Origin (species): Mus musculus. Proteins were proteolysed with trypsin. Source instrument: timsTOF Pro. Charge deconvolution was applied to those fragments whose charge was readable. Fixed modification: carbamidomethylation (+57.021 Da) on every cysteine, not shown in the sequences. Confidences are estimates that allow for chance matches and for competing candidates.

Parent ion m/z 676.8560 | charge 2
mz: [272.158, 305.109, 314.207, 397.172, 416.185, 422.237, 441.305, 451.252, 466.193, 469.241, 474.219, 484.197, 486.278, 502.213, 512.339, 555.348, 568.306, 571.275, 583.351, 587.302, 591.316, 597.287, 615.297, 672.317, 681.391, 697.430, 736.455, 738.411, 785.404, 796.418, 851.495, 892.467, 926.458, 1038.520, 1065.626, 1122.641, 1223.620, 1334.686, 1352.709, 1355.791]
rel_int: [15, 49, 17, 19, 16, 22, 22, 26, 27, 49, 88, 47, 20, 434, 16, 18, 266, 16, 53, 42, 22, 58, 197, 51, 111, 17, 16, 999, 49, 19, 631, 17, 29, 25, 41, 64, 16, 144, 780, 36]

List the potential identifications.
* DDGK[hydroxyisobutyryl]IGIVELAH, 0.90

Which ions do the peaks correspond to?
272.158 is GK[hydroxyisobutyryl] internal, 469.241 is y4+, 474.219 is a4+, 484.197 is b4-H2O+, 502.213 is b4+, 568.306 is y5+, 587.302 is a5+, 597.287 is b5-H2O+, 615.297 is b5+, 672.317 is b6+, 681.391 is y6+, 738.411 is y7+, 785.404 is b7+, 851.495 is y8+, 1065.626 is y9+, 1122.641 is y10+, 1352.709 is precursor+

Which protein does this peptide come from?
Calbindin (Calb1, P12658), residues 69 to 80.